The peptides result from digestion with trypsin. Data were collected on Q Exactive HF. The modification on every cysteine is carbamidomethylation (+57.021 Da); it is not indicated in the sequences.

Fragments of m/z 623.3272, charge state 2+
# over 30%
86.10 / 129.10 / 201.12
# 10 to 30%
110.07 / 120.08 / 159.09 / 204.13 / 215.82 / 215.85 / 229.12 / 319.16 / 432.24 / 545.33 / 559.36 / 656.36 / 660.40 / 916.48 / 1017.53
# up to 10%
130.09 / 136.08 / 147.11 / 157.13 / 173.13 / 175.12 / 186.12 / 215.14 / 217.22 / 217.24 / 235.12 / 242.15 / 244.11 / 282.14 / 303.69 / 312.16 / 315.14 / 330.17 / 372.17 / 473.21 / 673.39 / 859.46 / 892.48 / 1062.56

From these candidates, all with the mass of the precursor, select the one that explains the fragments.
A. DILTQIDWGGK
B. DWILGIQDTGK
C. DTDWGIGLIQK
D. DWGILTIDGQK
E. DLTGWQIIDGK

E, that is, DLTGWQIIDGK. Looking at matched b and y ions, we get 4 for A, 2 for B, 1 for C, 1 for D and 11 for E.

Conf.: 0.99
Fragment annotation: a2 201.12, immonium L/I 86.10, y1-H2O 129.10, y8 916.48, y3 319.16, y2 204.13, immonium W 159.09, b2 229.12, y4 432.24, y9 1017.53, y5 545.33, y6-NH3 656.36, y7 859.46, y6 673.39, y1 147.11, WQ internal 315.14, GW internal 244.11, QI internal 242.15, GWQ internal 372.17, y1-NH3 130.09, TGWQ internal 473.21, b3 330.17, LT internal 215.14, b3-H2O 312.16, y2-H2O 186.12